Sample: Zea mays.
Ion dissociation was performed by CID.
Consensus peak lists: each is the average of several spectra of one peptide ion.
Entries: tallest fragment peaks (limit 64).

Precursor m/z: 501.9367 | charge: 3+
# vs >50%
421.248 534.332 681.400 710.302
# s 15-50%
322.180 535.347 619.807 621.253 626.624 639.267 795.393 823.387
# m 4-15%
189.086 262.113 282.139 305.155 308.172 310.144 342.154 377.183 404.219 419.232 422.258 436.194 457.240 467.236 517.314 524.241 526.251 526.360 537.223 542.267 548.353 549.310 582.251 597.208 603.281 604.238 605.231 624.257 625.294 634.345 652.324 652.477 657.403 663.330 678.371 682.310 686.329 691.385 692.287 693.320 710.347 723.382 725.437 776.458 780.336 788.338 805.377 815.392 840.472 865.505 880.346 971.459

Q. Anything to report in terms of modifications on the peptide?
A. No.

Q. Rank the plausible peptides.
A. GHLSEDALFLVFR (high)

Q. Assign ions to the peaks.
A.
681.400: y5
710.302: b7
534.332: y4
421.248: y3
823.387: b8
639.267: b6
795.393: a8
621.253: b6-H2O
322.180: y2
682.310: a7
422.258: y3+i
308.172: b3
524.241: b5
692.287: b7-H2O
305.155: y2-NH3
377.183: b4-H2O
517.314: y4-NH3
865.505: y7
404.219: y3-NH3
805.377: b8-H2O
542.267: b10²⁺

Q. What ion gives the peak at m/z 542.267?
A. What appears at m/z 542.267 is b10²⁺, namely the first 10 residues (GHLSEDALFL), charge 2+.

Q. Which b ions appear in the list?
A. b3, b5, b6, b7, b8 and b10.

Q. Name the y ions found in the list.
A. y2, y3, y4, y5 and y7.